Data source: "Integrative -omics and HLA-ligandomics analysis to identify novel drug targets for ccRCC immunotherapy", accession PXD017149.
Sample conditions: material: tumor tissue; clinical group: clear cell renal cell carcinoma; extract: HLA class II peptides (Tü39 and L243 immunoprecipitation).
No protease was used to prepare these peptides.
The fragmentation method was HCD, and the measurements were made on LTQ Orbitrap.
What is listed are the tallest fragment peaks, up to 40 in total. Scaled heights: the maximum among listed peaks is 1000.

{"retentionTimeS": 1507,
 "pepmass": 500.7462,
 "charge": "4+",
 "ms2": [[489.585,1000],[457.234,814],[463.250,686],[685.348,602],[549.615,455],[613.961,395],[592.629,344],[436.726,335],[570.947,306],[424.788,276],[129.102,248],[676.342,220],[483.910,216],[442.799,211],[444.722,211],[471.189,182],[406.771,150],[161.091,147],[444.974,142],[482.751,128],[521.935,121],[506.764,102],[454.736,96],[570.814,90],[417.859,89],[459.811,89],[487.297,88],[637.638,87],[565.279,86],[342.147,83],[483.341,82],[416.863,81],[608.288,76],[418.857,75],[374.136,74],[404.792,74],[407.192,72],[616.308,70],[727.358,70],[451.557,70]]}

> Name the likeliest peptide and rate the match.
* VRRGNVAGDSKNDPPM(+15.99)EAA (very high)

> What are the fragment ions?
| m/z | ion |
|---|---|
| 161.09 | y2 |
| 342.15 | internal PPM(+15.99) |
| 374.14 | internal PM(+15.99)E |
| 454.74 | b9-17^2 |
| 457.23 | b13^3 |
| 463.25 | b9^2 |
| 471.19 | internal PPM(+15.99)E |
| 489.59 | b14^3 |
| 506.76 | b10^2 |
| 521.94 | b15^3 |
| 570.81 | b11^2 |
| 570.95 | b16^3 |
| 613.96 | b17^3 |
| 637.64 | b18^3 |
| 676.34 | b13-18^2 |
| 685.35 | b13^2 |

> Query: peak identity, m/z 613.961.
m/z 613.961 is b17^3: the first 17 residues (VRRGNVAGDSKNDPPME), charge 3+.

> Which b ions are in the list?
b9, b10, b11, b13, b14, b15, b16, b17 and b18.

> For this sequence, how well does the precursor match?
Against the calculated m/z of 500.7458, the error is +0.8 ppm.

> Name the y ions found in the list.
y2.